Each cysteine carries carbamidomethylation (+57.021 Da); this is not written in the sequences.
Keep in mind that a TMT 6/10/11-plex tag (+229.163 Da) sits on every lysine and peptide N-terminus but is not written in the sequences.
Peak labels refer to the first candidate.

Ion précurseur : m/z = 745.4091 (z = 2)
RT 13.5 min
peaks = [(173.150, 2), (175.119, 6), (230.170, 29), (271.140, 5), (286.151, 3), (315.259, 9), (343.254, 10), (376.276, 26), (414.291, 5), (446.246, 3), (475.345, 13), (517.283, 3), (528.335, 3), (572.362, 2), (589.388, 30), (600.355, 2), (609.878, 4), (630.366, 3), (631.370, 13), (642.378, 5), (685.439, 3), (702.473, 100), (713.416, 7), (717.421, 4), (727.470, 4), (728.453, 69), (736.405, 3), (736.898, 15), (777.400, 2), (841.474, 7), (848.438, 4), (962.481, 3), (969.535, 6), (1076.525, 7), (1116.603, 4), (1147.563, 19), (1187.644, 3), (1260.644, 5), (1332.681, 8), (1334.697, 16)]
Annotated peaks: 175.12 is y1, 777.40 is y6, 848.44 is y7, 962.48 is y8, 1076.53 is y9, 1147.56 is y10, 343.25 is b1, 414.29 is b2, 528.34 is b3, 642.38 is b4, 713.42 is b5, 841.47 is b6, 969.54 is b7, 1116.60 is b8, 1187.64 is b9, 286.15 is y2-NH3, 315.26 is a1, 736.41 is parent-H2O++, 736.90 is parent-NH3++, 230.17 is intact tag
First choice: IANNAQQFAQR [0.99]
Theoretical neutral mass: 1488.8000 Da
Mass error: +2.4 ppm
Explained intensity: 32%
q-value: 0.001
Protein match: Glycosyl transferase CAP10 domain-containing protein (CHLRE_09g413900v5, A0A2K3DFT8)
Taxon: Chlamydomonas reinhardtii
Measured neutral mass: 1488.804 Da
Order not shown by the fragments: none

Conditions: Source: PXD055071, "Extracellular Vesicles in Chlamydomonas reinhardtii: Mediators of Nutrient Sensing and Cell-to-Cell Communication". Sample organism: Chlamydomonas reinhardtii. The sample: material: extracellular vesicles from culture medium. The proteins had been digested by trypsin. The instrument in this experiment was Orbitrap Fusion; ions were fragmented by HCD.